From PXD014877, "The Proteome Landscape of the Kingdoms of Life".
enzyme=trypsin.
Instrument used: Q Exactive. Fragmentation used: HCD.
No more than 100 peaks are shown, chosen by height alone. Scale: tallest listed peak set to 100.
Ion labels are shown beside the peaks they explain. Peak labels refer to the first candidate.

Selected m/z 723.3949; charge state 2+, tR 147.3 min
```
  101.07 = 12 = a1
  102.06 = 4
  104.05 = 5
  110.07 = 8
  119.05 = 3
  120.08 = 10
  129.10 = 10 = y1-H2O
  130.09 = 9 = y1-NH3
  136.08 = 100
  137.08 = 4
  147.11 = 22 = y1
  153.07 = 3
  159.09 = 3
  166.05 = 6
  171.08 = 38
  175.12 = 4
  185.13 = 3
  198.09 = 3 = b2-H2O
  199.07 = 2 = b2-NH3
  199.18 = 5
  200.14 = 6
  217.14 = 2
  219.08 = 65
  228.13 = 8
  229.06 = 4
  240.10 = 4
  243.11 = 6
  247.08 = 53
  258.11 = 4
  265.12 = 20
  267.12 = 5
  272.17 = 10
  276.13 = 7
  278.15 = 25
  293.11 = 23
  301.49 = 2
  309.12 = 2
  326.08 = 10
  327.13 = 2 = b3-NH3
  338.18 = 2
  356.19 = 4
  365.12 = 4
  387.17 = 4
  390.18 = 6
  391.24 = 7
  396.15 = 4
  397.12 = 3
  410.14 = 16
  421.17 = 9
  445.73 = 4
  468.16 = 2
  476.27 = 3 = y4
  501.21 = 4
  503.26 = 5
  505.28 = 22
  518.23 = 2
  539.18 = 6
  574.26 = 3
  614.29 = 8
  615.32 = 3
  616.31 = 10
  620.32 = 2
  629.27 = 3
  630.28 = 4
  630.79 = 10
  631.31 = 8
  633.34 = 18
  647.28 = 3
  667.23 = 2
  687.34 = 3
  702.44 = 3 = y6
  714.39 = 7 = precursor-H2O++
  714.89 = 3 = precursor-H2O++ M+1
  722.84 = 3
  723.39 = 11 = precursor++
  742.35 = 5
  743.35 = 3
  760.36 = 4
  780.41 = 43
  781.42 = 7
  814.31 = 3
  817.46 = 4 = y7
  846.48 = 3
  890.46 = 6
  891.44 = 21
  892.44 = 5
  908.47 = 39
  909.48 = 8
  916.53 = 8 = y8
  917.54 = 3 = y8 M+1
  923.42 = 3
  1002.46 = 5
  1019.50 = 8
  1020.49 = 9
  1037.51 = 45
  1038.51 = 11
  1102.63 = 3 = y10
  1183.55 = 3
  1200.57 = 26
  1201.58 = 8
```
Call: QSQSVVDLLTIDK, 55% / anything else, 45%
Measured neutral mass: 1444.775 Da